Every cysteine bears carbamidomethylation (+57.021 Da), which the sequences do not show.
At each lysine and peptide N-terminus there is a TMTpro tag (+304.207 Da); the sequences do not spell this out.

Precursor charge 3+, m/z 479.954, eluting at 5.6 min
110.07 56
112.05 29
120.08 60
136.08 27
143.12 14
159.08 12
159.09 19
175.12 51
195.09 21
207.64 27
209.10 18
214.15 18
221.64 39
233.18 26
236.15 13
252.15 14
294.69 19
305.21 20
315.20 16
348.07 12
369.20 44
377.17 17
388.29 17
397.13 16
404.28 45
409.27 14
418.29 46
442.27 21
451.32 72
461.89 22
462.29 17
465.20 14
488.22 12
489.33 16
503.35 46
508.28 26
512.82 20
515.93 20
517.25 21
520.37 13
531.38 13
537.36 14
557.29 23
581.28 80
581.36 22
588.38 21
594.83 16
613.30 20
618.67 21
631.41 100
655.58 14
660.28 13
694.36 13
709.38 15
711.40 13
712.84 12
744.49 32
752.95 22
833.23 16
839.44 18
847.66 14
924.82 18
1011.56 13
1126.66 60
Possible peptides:
#1 VVQLLPDGHR (99%)
Modified residues: only the fixed ones; Calculated mass: 1436.8424 Da; Share of listed intensity explained: 30%; Bond coverage: 7 of 9; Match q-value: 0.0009; From protein: Paladin (PALD1, Q9ULE6); Location: 712-721; Taxon: Homo sapiens; Stretches of unproven order: P6-D7, G8-H9
Peak annotations:
* 110.07 = imm H
* 175.12 = y1
* 305.21 = whole tag
* 369.20 = y3
* 404.28 = b1
* 503.35 = b2
* 581.28 = y5
* 631.41 = b3
* 694.36 = y6
* 744.49 = b4

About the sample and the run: The origin of the sample is Homo sapiens. Urea lysis, LysC/trypsin digestion, HLB desalting, TMT labelling with a pooled internal standard per batch, high-pH reversed-phase offline fractionation, nano C18 180-min gradient, data-dependent HCD MS/MS on Orbitrap Astral. The sample: run type: fraction series; material: spinal cord tissue; extract: high-pH reversed-phase peptide fraction; fraction: 05. The protease used was trypsin. Precursors were fragmented using HCD; instrument: Orbitrap Astral.